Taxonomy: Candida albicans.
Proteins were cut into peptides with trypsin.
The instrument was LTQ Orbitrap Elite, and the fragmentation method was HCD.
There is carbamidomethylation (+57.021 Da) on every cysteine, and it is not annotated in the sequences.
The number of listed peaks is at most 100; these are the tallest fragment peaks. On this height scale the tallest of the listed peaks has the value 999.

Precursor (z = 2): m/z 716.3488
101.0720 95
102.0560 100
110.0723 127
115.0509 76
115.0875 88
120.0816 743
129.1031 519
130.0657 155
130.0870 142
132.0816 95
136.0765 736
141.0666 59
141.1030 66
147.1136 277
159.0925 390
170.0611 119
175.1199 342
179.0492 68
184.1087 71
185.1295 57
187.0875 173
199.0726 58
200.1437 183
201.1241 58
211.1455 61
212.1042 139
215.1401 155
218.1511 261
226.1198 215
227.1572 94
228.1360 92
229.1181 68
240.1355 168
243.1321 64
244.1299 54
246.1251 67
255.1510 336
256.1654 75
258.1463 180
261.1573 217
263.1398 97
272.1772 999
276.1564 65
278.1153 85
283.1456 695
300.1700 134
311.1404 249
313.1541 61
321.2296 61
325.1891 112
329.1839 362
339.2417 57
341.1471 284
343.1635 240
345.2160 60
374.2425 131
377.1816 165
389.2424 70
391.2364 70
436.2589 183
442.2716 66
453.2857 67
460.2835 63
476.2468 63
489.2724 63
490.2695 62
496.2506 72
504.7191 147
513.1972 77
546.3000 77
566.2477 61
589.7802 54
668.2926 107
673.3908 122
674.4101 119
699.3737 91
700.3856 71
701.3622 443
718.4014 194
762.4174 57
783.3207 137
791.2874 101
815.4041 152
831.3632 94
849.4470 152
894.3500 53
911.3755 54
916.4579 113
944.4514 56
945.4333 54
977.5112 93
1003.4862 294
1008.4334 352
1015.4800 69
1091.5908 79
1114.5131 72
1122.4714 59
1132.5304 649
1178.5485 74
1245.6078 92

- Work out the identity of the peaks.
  {"175.1199": "y1", "377.1816": "y3", "476.2468": "y4", "701.3622": "y6", "815.4041": "y7", "916.4579": "y8", "1003.4862": "y9", "1132.5304": "y10", "1245.6078": "y11", "300.1700": "b2", "1114.5131": "y10-H2O", "272.1772": "a2", "313.1541": "int TNP", "325.1891": "int PQV", "101.0720": "immonium Q", "102.0560": "immonium E", "159.0925": "immonium W"}

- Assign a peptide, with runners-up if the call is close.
  WIESTNPQVSDR (near certain, 99%)
Apparently also in the isolation window: FYNPQDGDYDAK (2+, m/z 716.81): y1 147.1136, y2 218.1511, b2 311.1404, y6 668.2926, y7 783.3207, y8 911.3755, y9 1008.4334, y10 1122.4714